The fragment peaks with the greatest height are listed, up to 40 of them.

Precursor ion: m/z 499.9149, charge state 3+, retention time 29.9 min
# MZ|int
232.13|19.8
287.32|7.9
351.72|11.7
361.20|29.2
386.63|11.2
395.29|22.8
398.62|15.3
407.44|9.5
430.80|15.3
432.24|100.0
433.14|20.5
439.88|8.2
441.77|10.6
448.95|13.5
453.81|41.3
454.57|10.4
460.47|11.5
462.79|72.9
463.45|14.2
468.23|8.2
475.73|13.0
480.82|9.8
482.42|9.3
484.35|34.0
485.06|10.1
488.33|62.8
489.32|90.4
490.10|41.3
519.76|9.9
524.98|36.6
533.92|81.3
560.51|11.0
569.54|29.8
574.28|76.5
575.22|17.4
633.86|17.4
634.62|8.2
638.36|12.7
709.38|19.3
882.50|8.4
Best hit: ANHAMIASQAAAEGR - very high
Precursor error: +5.0 ppm | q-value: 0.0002 | Neutral mass: 1496.723 Da
Annotated peaks:
* 232.13 = y2
* 361.20 = y3
* 432.24 = y4
* 574.28 = y6
* 351.72 = y7++
* 395.29 = y8++
* 430.80 = y9++
* 638.36 = b6
* 709.38 = b7
* 398.62 = b8++
* 462.79 = b9++
* 533.92 = b11++
* 569.54 = b12++
* 633.86 = b13++
* 453.81 = b9-H2O++
* 489.32 = b10-H2O++
* 524.98 = b11-H2O++
* 560.51 = b12-H2O++
* 433.14 = y4 isotope
* 575.22 = y6 isotope

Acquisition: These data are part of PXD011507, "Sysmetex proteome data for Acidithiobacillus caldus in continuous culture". The sample was sourced from Acidithiobacillus caldus. The digesting enzyme was trypsin. Recorded with CID fragmentation (instrument: LTQ Orbitrap Elite). Fragments were measured at unit resolution, so match them within 0.5 m/z.